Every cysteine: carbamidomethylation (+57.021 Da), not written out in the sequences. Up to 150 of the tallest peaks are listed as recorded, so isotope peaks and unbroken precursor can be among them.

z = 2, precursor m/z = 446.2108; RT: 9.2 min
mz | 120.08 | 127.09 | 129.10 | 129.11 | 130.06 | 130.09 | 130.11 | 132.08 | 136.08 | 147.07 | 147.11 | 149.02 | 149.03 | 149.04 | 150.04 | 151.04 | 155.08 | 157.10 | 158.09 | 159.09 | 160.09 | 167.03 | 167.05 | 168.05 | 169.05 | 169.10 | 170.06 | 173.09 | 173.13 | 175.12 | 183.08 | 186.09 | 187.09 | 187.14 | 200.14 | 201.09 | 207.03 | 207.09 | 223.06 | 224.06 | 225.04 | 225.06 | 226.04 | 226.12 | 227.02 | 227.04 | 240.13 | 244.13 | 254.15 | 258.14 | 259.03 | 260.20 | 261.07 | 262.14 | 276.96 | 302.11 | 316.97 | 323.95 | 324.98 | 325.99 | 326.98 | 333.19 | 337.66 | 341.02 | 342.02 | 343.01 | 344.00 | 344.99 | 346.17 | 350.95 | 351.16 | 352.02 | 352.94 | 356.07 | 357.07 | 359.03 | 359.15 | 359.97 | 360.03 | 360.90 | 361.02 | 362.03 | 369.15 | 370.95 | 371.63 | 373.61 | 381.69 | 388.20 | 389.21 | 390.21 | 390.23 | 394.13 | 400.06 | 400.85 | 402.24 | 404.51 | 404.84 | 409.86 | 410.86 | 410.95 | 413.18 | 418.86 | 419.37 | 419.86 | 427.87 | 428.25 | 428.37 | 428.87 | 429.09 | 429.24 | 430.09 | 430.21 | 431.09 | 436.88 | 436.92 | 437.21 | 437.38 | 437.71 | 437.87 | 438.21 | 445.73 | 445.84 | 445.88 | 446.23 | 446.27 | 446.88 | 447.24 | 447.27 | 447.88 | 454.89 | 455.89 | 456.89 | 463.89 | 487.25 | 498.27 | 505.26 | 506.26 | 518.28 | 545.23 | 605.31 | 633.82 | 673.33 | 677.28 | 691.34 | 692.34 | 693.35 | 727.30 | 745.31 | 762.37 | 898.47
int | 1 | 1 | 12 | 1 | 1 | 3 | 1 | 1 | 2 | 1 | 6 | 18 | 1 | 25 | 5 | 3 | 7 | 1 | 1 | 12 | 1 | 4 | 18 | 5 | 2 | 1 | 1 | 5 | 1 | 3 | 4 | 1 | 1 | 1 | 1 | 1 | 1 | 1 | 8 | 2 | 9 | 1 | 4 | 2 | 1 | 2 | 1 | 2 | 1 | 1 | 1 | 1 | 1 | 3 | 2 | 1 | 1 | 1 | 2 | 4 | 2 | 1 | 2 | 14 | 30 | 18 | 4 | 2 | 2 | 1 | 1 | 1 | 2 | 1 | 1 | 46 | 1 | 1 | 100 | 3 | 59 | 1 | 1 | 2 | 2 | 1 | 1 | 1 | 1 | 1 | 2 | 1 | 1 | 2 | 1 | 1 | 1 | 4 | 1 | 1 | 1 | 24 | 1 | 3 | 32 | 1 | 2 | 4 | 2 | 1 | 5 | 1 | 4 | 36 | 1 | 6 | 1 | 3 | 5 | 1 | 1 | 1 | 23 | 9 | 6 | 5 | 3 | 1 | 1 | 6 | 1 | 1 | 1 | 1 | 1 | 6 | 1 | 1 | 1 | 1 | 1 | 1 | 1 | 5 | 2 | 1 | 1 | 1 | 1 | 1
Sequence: EAWDKDK, probable
Formula: C39H58N10O14 | Calculated mass: 890.4134 Da | Error: -7.1 ppm | Intensity explained: 12% | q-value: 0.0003 | Measured neutral mass: 890.407 Da | Stretches of unproven order: none
Identified fragments: 129.10 y1-H2O, 130.09 y1-NH3, 147.11 y1, 159.09 immonium W, 160.09 immonium W iso1, 173.09 a2, 183.08 b2-H2O, 201.09 b2, 244.13 y2-H2O, 262.14 y2, 337.66 y5-NH3++, 346.17 y5++, 369.15 b3-H2O, 381.69 y6++, 390.23 y3, 437.21 precursor-H2O++, 437.71 precursor-H2O++ iso1, 438.21 precursor-H2O++ iso2, 487.25 y4-H2O, 505.26 y4, 506.26 y4 iso1, 673.33 y5-H2O, 691.34 y5, 692.34 y5 iso1, 693.35 y5 iso2, 727.30 b6-H2O, 745.31 b6, 762.37 y6

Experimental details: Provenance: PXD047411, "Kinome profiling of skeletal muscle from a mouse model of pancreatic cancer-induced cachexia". This sample is of Mus musculus origin. The study examines how pancreatic cancer-induced cachexia changes the active kinome of skeletal muscle. Mice received orthotopic pancreatic cancer cells or a sham surgery. Quadriceps muscle was collected when tumour-bearing mice showed cachexia and was profiled by kinase inhibitor bead enrichment and LC-MS/MS. Recorded for this sample: strain: C57BL/6J; material: quadriceps muscle; extract: multiplexed kinase inhibitor bead enrichment. Proteins were subjected to digestion with trypsin. Acquired on Q Exactive HF with HCD.